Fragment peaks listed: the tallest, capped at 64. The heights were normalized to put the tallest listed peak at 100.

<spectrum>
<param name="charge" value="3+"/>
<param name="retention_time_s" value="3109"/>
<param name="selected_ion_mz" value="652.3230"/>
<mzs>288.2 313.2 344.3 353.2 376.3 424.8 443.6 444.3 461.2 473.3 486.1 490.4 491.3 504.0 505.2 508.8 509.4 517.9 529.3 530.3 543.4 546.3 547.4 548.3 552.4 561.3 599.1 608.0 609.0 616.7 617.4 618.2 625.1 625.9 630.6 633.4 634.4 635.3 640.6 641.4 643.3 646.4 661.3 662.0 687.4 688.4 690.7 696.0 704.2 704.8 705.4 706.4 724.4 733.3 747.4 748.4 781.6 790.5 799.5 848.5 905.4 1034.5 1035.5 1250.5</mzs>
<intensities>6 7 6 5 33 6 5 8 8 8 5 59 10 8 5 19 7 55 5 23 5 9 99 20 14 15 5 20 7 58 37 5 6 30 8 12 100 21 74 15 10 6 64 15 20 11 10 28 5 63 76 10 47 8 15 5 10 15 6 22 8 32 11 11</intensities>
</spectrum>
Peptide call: (+229.16)-QM(+15.99)QNTGESEASGNK(+229.16), 99%
Theoretical neutral mass: 1953.9468 Da | Precursor mass error: +0.2 ppm | Intensity explained: 79%
Explained peaks: 353.2 [y5++]; 376.3 [y1]; 461.2 [y7++]; 473.3 [y2-NH3]; 490.4 [y2]; 491.3 [y2 isotope]; 508.8 [b7-H2O++]; 517.9 [b7++]; 529.3 [y3-H2O]; 530.3 [y3-NH3]; 547.4 [y3]; 548.3 [y3 isotope]; 552.4 [b8-H2O++]; 561.3 [b8++]; 616.7 [b9-H2O++]; 625.9 [b9++]; 633.4 [b3]; 634.4 [y4]; 635.3 [y4 isotope]; 646.4 [p-H2O+++]; 661.3 [b10++]; 662.0 [y11++]; 687.4 [y5-H2O]; 696.0 [b11-H2O++]; 704.8 [b11++]; 705.4 [y5]; 706.4 [y5 isotope]; 724.4 [b12-H2O++]; 733.3 [b12++]; 747.4 [b4]; 748.4 [b4 isotope]; 781.6 [b13-H2O++]; 790.5 [b13++ or y13-H2O++]; 799.5 [y13++]; 848.5 [b5]; 905.4 [b6]; 1034.5 [b7]; 1035.5 [b7 isotope]; 1250.5 [b9]

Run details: The analysed material came from Homo sapiens. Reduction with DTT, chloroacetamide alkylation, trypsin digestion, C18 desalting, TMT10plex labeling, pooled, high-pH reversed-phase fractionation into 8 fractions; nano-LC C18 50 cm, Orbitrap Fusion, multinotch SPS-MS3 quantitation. The protein sample was treated with trypsin for digestion. Spectra from Orbitrap Fusion, fragmentation method CID. Fragment tolerance: 0.5 m/z.